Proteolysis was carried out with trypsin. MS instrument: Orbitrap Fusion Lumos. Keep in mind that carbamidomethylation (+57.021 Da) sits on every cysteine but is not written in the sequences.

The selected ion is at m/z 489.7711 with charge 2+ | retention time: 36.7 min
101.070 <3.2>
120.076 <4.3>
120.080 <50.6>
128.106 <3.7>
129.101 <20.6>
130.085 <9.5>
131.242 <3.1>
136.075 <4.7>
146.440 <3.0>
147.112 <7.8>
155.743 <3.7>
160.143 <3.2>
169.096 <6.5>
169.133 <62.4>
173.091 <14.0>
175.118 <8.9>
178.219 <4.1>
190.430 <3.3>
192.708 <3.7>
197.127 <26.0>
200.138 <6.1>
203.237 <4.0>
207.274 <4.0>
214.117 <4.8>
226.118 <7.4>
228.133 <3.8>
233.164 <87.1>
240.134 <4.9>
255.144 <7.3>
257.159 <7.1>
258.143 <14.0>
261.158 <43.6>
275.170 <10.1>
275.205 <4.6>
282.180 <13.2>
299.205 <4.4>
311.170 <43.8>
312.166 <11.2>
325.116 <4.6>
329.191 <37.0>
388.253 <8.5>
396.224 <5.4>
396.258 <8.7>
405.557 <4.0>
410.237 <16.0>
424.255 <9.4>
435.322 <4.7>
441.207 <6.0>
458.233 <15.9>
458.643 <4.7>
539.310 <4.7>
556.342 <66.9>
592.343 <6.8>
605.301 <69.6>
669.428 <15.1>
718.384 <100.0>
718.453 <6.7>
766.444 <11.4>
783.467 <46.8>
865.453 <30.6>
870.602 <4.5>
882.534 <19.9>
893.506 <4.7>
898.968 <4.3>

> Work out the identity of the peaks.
{"y1": 175.118, "y3": 329.191, "y4": 458.233, "y5": 605.301, "y6": 718.384, "y7": 865.453, "b2": 261.158, "y2-17": 255.144, "y3-17": 312.166, "y4-17": 441.207, "a2": 233.164, "F immonium": 120.080}

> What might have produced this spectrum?
LFIFEGPR
Match confidence: 99%